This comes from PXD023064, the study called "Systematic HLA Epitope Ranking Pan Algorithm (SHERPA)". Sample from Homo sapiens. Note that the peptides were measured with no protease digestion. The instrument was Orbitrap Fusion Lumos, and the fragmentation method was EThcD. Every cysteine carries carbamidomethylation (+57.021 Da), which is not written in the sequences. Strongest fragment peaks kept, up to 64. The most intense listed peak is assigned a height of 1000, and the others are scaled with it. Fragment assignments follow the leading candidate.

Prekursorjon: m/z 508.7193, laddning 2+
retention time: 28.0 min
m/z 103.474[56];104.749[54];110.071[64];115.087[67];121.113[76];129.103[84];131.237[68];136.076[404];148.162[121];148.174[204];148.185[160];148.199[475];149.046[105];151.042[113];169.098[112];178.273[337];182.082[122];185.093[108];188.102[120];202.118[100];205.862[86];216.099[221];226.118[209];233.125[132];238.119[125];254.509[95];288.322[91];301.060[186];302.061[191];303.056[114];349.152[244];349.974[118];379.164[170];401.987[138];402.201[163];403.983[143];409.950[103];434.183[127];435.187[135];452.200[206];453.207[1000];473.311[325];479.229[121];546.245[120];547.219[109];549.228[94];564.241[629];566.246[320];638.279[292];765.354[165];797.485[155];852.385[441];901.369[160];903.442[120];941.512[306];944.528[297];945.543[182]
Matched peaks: y1 +Y = 182.08, y4 +PSS = 453.21, y6 +GQ = 638.28, b2 +NT = 216.10, b3 +Y = 379.16, b5 +GQ = 564.24, c2 +NT = 233.13, c7 = 765.35, c8 +S = 852.39, y4-H2O = 435.19, z5+H = 566.25, b5-NH3 = 547.22, c4-H = 452.20, a2 = 188.10, internal YGQ = 349.15, immonium Y = 136.08
Best hit: NTYGQPSSY (0.98)
Molecular formula: C44H61N11O17 | Calculated mass: 1015.4247 Da | Intensity explained: 44% | From protein: RNA-binding protein EWS (EWSR1, Q01844) | Protein positions: 212-220 | Taxon: Homo sapiens | Order taken from the database: N1-T2, G4-Q5, P6-S7